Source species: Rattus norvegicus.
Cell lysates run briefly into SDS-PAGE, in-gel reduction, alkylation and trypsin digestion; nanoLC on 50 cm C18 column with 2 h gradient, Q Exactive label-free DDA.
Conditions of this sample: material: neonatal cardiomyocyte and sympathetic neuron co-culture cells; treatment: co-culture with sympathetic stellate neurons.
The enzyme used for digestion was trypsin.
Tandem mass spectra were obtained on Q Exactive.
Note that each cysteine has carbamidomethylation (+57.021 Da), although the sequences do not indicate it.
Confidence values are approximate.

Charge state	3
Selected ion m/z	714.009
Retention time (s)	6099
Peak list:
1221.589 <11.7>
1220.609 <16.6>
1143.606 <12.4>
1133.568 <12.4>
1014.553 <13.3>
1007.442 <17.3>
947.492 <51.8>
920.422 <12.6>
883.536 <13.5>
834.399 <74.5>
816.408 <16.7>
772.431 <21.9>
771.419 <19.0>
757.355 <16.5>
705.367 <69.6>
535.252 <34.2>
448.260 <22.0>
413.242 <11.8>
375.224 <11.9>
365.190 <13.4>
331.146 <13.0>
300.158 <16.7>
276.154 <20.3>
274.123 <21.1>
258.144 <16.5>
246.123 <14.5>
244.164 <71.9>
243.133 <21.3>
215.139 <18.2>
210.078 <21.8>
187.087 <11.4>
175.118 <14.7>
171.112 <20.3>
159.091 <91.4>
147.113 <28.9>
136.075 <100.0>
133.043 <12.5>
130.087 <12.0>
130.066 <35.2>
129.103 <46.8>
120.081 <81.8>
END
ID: HKENTFYSWLEGLCVEK
How sure: 0.99
PTMs: only the fixed ones; Matched intensity: 79%; Backbone bonds with an ion: 11 of 16; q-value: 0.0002; Protein match: ERO1-like protein alpha (Ero1a, Q8R4A1); Species: Rattus norvegicus; Neutral mass: 2139.005 Da
Ions assigned:
136.08 imm Y
159.09 imm W
120.08 imm F
834.40 y7
705.37 y6
947.49 y8
129.10 y1-H2O
130.07 y2-NH3++
535.25 y4
147.11 y1
243.13 int(LE)
274.12 int(LC)
171.11 int(GL)
276.15 y2
215.14 int(LE-CO)
1007.44 b8
300.16 int(LEG)
816.41 y13++
1220.61 y10
757.36 b6
258.14 y2-H2O
246.12 b4-H2O++
331.15 int(GLC)
920.42 b7
133.04 imm C(cam)
1133.57 y9
130.09 y1-NH3
375.22 y3
413.24 int(LEGL)